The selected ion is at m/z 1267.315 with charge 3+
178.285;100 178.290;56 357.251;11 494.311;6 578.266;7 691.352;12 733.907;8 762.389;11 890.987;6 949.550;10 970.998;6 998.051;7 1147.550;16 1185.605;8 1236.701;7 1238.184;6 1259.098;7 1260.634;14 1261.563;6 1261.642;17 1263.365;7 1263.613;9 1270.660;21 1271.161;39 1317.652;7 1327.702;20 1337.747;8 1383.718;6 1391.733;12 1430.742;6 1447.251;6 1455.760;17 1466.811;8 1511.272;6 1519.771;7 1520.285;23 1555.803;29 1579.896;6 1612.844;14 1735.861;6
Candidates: {"ALMDFLAEQQIGIESC[+57.0215]LTSNIQTSTVAELAAHPLK": "90%"}
Modified residues: carbamidomethylation on C16
Molecular formula: C165H271N43O55S2
Intensity explained: 41%
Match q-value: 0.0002
Source protein: Adenosine deaminase (add, Q8X661)
Order taken from the database: A1-F5, E8-Q10, E14-Q22, S24-V26, A27-A31, P33-K35
Ion assignments:
357.25	y3+
494.31	y4+
578.27	b5+
691.35	b6+
762.39	b7+
949.55	y9+
1147.55	b10+
1185.61	y22++
1236.70	y12+
1260.63	b11+
1261.64	prec-NH3+++
1270.66	y24++
1271.16	y24++ isotope
1317.65	b12+
1337.75	y13+
1430.74	b13+
1511.27	y28-NH3++
1519.77	y28++
1520.29	y28++ isotope

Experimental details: The sample is from Escherichia coli. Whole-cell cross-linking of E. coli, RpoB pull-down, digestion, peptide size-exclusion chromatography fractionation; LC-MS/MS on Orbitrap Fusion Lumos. Cleaved with trypsin. Data were collected with HCD fragmentation on Orbitrap Fusion Lumos.